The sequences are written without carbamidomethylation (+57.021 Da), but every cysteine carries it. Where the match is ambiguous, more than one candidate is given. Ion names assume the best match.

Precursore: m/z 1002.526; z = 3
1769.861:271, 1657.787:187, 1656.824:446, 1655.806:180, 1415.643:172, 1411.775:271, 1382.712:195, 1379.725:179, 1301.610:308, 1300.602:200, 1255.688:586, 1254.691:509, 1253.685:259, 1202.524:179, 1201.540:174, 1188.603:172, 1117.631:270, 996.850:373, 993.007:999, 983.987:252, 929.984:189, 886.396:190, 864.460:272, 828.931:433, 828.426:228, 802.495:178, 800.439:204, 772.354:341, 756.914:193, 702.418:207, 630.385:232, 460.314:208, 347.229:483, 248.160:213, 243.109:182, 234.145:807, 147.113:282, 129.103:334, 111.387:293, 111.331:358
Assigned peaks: y1 at 147.113 | y2 at 248.160 | y6 at 630.385 | y12 at 1379.725 | b20++ at 1188.603 | y1-H2O at 129.103 | prec-NH3+++ at 996.850
First choice: NKDEEEKLVSNNILHNQQELPTALTK
Chance of being right: 60%
Measured neutral mass: 3004.556 Da

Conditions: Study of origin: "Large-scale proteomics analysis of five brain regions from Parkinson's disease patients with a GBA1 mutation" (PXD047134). Origin (species): Homo sapiens. Recorded for this sample: material: brain tissue; clinical group: idiopathic Parkinson's disease. For digestion, trypsin was used. Instrument and fragmentation method: Q Exactive HF, HCD.